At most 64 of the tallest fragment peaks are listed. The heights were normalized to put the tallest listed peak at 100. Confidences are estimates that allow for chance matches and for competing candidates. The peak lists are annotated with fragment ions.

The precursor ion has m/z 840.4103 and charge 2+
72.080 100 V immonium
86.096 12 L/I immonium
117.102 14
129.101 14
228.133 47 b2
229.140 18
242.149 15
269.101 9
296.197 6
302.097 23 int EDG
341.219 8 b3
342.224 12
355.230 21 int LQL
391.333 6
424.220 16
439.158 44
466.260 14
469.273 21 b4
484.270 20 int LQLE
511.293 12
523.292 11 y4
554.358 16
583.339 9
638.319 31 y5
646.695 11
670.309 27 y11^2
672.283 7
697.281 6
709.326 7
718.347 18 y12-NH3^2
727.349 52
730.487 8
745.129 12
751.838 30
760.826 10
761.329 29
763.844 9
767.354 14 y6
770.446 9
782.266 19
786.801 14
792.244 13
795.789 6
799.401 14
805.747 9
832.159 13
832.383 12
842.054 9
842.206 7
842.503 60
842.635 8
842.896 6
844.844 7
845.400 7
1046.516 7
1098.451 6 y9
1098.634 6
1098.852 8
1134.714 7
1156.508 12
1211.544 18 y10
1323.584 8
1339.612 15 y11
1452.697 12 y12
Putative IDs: {"VQLQLESDEDGKYR": "firm, 99%"}
Chemical formula: C71H114N20O27; Error: -6.1 ppm; Explained intensity: 38%; Neutral mass: 1678.806 Da; Order not shown by the fragments: V1-Q2, E6-D8, G11-R14

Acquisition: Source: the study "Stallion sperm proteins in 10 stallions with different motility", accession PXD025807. Sample species: Equus caballus. Sample details: material: spermatozoa; method: reversed-phase UHPLC, positive ESI, Q-TOF, auto MS/MS, label-free. Enzyme: trypsin. Note that fragmentation was by CID.